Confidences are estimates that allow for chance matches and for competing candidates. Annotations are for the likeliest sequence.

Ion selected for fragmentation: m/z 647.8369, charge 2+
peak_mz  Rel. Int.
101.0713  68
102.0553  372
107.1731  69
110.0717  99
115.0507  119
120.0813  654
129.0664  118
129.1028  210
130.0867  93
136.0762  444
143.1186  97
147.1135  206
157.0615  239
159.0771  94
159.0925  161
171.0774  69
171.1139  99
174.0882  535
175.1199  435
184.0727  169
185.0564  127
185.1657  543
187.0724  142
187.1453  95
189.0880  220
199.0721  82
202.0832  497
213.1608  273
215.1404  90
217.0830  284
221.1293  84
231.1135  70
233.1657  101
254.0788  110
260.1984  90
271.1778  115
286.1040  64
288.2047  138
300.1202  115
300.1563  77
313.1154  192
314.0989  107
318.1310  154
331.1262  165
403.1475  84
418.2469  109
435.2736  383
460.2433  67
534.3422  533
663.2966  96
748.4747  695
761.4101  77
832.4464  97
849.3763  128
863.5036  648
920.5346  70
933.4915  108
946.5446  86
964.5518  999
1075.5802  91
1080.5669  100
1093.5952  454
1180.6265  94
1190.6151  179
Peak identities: 175.1199 y1 +R, 288.2047 y2 +I, 435.2736 y3 +F, 534.3422 y4 +V, 748.4747 y6 +TI, 863.5036 y7 +D, 964.5518 y8 +T, 1093.5952 y9 +E, 1180.6265 y10 +S, 202.0832 b2 +NS, 331.1262 b3 +E, 271.1778 y2-NH3, 418.2469 y3-NH3, 946.5446 y8-H2O, 1075.5802 y9-H2O, 184.0727 b2-H2O, 185.0564 b2-NH3, 313.1154 b3-H2O, 314.0989 b3-NH3, 174.0882 a2, 185.1657 int(IV-CO), 187.1453 int(TI-CO), 189.0880 int(SE-CO), 199.0721 int(SE-H2O), 213.1608 int(IV), 215.1404 int(TI), 217.0830 int(SE), 300.1202 int(SET-H2O), 318.1310 int(SET), 102.0553 E immonium, 120.0813 F immonium
Likeliest peptide: NSETDTIVFIR, 99%
PTMs: none | Formula: C56H91N15O20 | Monoisotopic mass: 1293.6565 Da | Matched intensity: 71% | Backbone bonds with an ion: 9 of 10 | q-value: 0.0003 | Observed mass: 1293.659 Da | Residues the ladder does not order: T6-I7

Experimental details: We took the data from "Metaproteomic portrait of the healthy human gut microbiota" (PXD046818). Conditions of this sample: organism: human gut metagenome; material: feces; clinical group: healthy. Protein digestion was performed with trypsin. Acquisition details: instrument orbitrap, fragmentation HCD.